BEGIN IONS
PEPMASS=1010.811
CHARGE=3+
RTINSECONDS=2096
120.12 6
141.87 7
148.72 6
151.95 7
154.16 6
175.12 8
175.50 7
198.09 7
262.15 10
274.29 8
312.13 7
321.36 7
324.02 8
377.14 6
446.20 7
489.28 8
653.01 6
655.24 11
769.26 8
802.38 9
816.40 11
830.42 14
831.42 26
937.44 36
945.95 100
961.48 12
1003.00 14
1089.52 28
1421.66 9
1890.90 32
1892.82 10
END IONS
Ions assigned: y1 = 175.12; y2 = 262.15; y4 = 489.28; y9 = 1089.52; y16 = 1890.90; y16++ = 945.95; b2 = 198.09; b3 = 312.13; b6 = 655.24; y16-NH3++ = 937.44; b7-NH3 = 769.26; int PYAN = 446.20
Leading candidate: [+26.0157]-NGNDNNMQLLPYANNNKQNTQENISR
Match confidence: 40%
Close rivals: another sequence or form (confidence 60%)
Precursor neutral mass: 3029.411 Da

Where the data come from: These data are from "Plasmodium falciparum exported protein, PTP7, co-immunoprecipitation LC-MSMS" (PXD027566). Organism: Plasmodium falciparum 3D7. Sample details: material: infected red blood cells, mid-trophozoite stage; genotype: PTP7-GFP endogenous tag; treatment: GFP-Trap pull-down of PTP7-GFP; time: mid-trophozoite stage; medium: RPMI 1640 with human serum and AlbuMAX II, human red blood cells; extract: co-immunoprecipitation eluate (GFP-Trap). Digestion enzyme: trypsin. The mass spectrometer was Q Exactive HF.